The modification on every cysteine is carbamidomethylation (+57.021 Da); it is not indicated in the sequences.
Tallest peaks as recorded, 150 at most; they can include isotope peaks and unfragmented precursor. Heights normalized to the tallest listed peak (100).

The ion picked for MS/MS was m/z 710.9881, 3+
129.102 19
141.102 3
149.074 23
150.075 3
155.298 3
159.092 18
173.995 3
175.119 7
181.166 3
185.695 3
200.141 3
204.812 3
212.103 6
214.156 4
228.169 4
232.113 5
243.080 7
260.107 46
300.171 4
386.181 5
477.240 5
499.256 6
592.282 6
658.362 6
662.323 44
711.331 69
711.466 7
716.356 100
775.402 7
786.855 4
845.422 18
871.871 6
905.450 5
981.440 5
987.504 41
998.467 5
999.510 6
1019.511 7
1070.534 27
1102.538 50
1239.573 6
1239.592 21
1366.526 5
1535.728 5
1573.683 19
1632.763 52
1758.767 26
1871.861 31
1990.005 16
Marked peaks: {"159.092": "immonium W", "175.119": "y1", "212.103": "internal PN", "232.113": "a2", "243.080": "b2-NH3", "260.107": "b2", "300.171": "internal LW", "716.356": "y6", "786.855": "y14^2", "987.504": "y9", "1102.538": "y10", "1239.592": "y11", "1758.767": "y15", "1871.861": "y16"}
Best hit: MQLWSDMHN(+0.98)GTIPNCVAR
Probability: 90%
Lower-ranked matches: n/a
Mods: deamidation on N9
Elemental formula: C89H139N27O28S3
Calculated monoisotopic mass: 2129.9445 Da
Explained intensity: 47%
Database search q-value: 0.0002
Precursor neutral mass: 2129.942 Da
Order not shown by the fragments: M1-Q2, S5-M7, G10-I12, P13-A17

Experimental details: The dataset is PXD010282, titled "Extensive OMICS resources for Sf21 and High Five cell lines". The study covers Spodoptera frugiperda and Trichoplusia ni. Experimental condition: strain: High Five; material: cells; extract: tryptic peptides, high pH reversed-phase prefractionated; method: MaxQuant Andromeda peak list, HCD FTMS. Protease used: trypsin. Fragment m/z values are singly charged equivalents where a charge could be assigned, and as recorded otherwise.